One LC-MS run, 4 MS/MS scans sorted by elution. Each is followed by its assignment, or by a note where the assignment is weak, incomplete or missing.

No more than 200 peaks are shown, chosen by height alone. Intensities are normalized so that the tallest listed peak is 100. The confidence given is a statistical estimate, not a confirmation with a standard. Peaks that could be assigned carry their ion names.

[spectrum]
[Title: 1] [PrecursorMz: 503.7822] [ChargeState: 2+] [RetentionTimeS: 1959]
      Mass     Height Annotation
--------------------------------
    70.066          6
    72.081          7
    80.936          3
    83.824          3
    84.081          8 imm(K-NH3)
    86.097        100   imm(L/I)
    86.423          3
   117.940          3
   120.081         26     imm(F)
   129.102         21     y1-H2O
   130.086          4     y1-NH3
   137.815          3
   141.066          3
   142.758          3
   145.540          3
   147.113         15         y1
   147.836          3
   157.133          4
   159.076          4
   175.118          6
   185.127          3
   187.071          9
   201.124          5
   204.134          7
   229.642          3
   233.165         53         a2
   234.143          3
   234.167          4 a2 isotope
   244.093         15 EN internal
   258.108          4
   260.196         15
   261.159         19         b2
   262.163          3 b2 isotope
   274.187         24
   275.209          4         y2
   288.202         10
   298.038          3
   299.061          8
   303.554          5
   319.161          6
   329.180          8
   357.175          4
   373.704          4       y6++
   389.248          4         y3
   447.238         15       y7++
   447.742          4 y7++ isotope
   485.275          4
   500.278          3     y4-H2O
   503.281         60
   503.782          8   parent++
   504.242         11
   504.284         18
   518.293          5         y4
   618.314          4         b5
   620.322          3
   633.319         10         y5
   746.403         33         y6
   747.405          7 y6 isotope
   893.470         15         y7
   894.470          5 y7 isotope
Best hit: IFLDENKK
Estimated probability: 0.99

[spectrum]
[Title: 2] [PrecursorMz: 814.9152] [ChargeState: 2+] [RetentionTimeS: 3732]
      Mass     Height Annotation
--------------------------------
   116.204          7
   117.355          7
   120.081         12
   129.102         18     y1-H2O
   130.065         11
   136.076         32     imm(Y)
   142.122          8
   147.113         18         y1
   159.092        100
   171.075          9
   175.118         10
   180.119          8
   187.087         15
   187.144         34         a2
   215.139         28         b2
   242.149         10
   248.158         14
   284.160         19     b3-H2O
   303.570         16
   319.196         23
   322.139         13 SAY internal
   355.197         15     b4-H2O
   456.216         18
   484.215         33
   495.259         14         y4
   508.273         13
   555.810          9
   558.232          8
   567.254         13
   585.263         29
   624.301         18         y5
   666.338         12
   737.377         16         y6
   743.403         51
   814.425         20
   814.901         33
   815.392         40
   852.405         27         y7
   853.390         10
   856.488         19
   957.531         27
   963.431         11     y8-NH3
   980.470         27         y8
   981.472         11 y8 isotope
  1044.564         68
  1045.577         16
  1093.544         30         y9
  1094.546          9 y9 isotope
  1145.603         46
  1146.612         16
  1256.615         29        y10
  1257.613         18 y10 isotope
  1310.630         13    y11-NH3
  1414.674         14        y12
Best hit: ITSAYLQDIENAYK
Estimated probability: 0.90

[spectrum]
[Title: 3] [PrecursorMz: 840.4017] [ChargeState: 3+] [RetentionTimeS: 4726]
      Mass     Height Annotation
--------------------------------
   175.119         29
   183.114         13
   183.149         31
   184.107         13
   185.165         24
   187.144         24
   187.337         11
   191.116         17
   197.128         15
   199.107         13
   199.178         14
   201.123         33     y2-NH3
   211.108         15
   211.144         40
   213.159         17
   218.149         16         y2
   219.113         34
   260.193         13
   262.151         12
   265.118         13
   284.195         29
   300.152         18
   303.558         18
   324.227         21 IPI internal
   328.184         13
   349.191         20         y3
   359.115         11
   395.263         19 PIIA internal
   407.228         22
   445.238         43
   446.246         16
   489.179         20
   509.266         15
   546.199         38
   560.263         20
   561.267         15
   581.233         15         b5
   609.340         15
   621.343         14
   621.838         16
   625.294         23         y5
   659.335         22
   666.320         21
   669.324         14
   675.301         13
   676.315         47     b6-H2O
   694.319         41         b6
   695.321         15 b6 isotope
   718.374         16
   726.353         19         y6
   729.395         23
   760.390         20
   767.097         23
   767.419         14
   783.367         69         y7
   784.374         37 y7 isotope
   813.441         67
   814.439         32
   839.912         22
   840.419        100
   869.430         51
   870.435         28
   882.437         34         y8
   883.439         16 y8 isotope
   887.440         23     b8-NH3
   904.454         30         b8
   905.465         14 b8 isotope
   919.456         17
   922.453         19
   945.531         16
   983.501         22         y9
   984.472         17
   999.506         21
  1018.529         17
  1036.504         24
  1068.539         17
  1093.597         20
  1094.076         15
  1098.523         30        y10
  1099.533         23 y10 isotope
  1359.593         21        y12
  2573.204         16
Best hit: QMYTGIPIIAANM(ox)DTVGTFEMAK via the M+1 peak
Estimated probability: 0.60
Alternatives: QMYTGIPIIAAN(deam)M(ox)DTVGTFEMAK 0.35
Either deamidation, or the instrument picked a heavier isotope.

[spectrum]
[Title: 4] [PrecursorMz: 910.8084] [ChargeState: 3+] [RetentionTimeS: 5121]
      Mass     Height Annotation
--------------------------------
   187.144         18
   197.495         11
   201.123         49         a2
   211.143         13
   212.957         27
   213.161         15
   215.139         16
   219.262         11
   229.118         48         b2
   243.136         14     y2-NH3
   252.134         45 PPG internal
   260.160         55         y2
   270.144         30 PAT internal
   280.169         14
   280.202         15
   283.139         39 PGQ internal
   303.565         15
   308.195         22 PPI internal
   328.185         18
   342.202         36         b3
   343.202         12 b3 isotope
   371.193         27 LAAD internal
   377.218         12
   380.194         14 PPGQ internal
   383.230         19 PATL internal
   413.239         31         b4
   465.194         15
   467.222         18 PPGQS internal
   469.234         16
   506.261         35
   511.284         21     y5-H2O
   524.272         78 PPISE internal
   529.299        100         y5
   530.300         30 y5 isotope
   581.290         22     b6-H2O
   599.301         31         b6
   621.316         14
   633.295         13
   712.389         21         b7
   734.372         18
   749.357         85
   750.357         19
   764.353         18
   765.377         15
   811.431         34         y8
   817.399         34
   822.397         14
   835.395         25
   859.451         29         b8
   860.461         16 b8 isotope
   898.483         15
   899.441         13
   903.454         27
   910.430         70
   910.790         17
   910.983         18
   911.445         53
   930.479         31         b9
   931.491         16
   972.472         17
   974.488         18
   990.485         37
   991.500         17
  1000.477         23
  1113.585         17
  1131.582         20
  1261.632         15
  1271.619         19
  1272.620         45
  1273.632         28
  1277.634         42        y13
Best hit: DLLAADIFAPPISEPPGQSPGQPATLQ
Estimated probability: 0.90

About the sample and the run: The sample material stems from Bos taurus. The sample: strain: German Holstein; material: kidney cortex and medulla; medium: total mixed ration, 15% crude protein. Digested with trypsin. Note that the instrument was Q Exactive HF.